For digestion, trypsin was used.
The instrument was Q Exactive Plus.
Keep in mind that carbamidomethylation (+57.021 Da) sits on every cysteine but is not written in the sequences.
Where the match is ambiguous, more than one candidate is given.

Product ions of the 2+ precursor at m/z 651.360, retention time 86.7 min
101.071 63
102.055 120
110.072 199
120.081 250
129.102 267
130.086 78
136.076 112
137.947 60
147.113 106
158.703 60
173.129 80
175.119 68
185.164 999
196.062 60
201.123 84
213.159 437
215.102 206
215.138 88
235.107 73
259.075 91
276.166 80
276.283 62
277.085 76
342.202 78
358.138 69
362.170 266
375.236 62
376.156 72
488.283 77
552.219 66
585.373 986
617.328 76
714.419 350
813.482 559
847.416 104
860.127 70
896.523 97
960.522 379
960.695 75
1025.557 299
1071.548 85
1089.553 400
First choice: VLEM[Oxidation]VEPLVTR
Probability correct: 99%
Modifications: oxidation on M4; Theoretical neutral mass: 1300.7061 Da; Intensity explained: 68%; Cleavages seen: 8 of 10; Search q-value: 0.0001
Peak identities: 175.12 y1, 276.17 y2, 375.24 y3, 585.37 y5, 714.42 y6, 813.48 y7, 960.52 y8, 1089.55 y9, 213.16 b2, 342.20 b3, 896.52 y8-CH4SO, 1025.56 y9-CH4SO, 1071.55 y9-H2O, 185.16 a2, 173.13 internal-VT-CO, 201.12 internal-VT, 259.08 internal-EM[Oxidation]-H2O, 277.09 internal-EM[Oxidation], 376.16 internal-EM[Oxidation]V, 102.06 immonium E